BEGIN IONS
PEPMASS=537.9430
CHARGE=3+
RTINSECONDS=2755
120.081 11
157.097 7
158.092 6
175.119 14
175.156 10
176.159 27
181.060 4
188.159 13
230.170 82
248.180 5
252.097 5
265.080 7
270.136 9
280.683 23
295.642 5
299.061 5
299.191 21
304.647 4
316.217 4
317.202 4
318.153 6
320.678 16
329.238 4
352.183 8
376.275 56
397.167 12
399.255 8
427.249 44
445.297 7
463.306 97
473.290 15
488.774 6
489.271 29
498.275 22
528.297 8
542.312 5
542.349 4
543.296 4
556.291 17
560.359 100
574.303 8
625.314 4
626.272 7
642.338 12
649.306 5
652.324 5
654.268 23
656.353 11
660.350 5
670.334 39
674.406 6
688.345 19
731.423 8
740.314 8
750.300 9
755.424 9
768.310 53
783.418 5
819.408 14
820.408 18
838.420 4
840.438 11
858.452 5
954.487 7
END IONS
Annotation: {"y1+ +K(tmt)": 376.275, "y2+ +S": 463.306, "y3+ +P": 560.359, "y3++": 280.683, "y4+ +N": 674.406, "y5+ +G": 731.423, "b1+ +(tmt)-S(ph)": 397.167, "b3+ +QE": 654.268, "b4+ +N": 768.310, "y2-H2O+": 445.297, "y3-H2O+": 542.349, "b2-H3PO4+": 427.249, "b3-H3PO4+": 556.291, "b4-H3PO4+": 670.334, "b4-H2O+": 750.300, "b5-H3PO4+": 783.418, "b6-H3PO4+": 840.438, "b7-H3PO4+": 954.487, "a3+": 626.272, "a4+": 740.314, "cleaved tag": 230.170}
Peptide candidates:
#1 (tmt)-S(ph)QENLGNPSK(tmt) - 99%
Theoretical neutral mass: 1610.8071 Da; Share of listed intensity explained: 60%; Cleavages seen: 8 of 9; Source protein: Protein FAM234A (FAM234A, Q9H0X4); Measured neutral mass: 1610.807 Da

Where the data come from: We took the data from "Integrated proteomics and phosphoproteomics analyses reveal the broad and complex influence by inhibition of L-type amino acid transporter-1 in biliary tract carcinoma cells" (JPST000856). The biological source of the sample is Homo sapiens. Sample details: strain: KKU-100; material: biliary tract cancer cells; extract: IMAC phosphopeptide enrichment. The digesting enzyme was trypsin. Instrument for these spectra: Q Exactive.